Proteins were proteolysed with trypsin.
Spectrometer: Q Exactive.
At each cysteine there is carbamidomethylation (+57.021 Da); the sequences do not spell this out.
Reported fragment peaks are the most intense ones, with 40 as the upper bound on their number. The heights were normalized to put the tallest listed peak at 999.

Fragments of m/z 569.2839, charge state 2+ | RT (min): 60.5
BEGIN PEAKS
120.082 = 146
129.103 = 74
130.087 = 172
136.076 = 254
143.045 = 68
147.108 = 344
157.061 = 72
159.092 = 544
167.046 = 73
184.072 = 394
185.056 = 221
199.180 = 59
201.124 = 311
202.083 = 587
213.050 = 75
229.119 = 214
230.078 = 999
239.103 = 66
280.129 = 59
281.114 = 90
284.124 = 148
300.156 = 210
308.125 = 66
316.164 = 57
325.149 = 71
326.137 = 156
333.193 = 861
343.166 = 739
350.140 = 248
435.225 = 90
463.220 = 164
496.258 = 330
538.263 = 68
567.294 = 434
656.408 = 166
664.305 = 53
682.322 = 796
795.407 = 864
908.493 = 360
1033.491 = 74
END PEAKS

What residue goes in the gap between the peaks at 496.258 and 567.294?
Peak-to-peak difference 71.036; matches alanine (A), residue mass 71.037.

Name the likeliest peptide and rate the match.
NDLLDAYWK
Confidence in the match: 99%
Runners-up: none

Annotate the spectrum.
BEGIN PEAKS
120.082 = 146 [unassigned]
129.103 = 74 [y1-H2O+]
130.087 = 172 [y1-NH3+]
136.076 = 254 [imm. Y]
143.045 = 68 [unassigned]
147.108 = 344 [unassigned]
157.061 = 72 [unassigned]
159.092 = 544 [imm. W]
167.046 = 73 [unassigned]
184.072 = 394 [unassigned]
185.056 = 221 [unassigned]
199.180 = 59 [unassigned]
201.124 = 311 [DL-CO internal]
202.083 = 587 [a2+]
213.050 = 75 [b2-NH3+]
229.119 = 214 [DL internal]
230.078 = 999 [b2+]
239.103 = 66 [unassigned]
280.129 = 59 [unassigned]
281.114 = 90 [unassigned]
284.124 = 148 [unassigned]
300.156 = 210 [LDA internal]
308.125 = 66 [unassigned]
316.164 = 57 [y2-NH3+]
325.149 = 71 [b3-H2O+]
326.137 = 156 [b3-NH3+]
333.193 = 861 [y2+]
343.166 = 739 [b3+]
350.140 = 248 [unassigned]
435.225 = 90 [unassigned]
463.220 = 164 [LDAY internal]
496.258 = 330 [y3+]
538.263 = 68 [unassigned]
567.294 = 434 [y4+]
656.408 = 166 [unassigned]
664.305 = 53 [y5-H2O+]
682.322 = 796 [y5+]
795.407 = 864 [y6+]
908.493 = 360 [y7+]
1033.491 = 74 [unassigned]
END PEAKS

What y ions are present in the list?
y2, y3, y4, y5, y6 and y7.